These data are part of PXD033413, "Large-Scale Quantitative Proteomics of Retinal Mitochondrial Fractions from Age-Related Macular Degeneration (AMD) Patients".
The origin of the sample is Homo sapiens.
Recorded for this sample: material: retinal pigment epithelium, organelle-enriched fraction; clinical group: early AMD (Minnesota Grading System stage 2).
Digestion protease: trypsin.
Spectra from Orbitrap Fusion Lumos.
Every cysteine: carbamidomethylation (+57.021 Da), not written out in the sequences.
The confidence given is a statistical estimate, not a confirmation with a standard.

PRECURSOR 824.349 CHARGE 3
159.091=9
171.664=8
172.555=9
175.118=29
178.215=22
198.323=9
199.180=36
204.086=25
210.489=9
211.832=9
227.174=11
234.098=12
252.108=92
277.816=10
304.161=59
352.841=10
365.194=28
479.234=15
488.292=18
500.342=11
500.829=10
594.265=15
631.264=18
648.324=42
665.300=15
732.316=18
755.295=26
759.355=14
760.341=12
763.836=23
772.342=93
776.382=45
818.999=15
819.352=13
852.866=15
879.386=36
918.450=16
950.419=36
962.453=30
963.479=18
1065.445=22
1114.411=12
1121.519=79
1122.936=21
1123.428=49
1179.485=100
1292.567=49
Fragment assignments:
| m/z | ion |
|---|---|
| 175.118 | y1 +R |
| 488.292 | y4 +ANK |
| 648.324 | y5 +C |
| 776.382 | y6 +Q |
| 962.453 | y7 +W |
| 1292.567 | y10 +SNE |
| 1122.936 | y17²⁺ |
| 227.174 | b2 +LL |
| 755.295 | b12²⁺ |
| 759.355 | y6-NH3 |
| 594.265 | y9-H2O²⁺ |
| 1114.411 | y17-NH3²⁺ |
| 199.180 | a2 |
| 159.091 | imm. W |
| 1123.428 | y17²⁺ 13C |
Peptide call: LLCENHHCDSNEWQCANKR
Est. probability: 90%
Mods: only the fixed ones; Protein: Low-density lipoprotein receptor-related protein 2 (LRP2, P98164); Position in protein: 3587-3605; Organism: Homo sapiens; Observed mass: 2470.025 Da; Order not shown by the fragments: C3-D9, S10-E12, A16-K18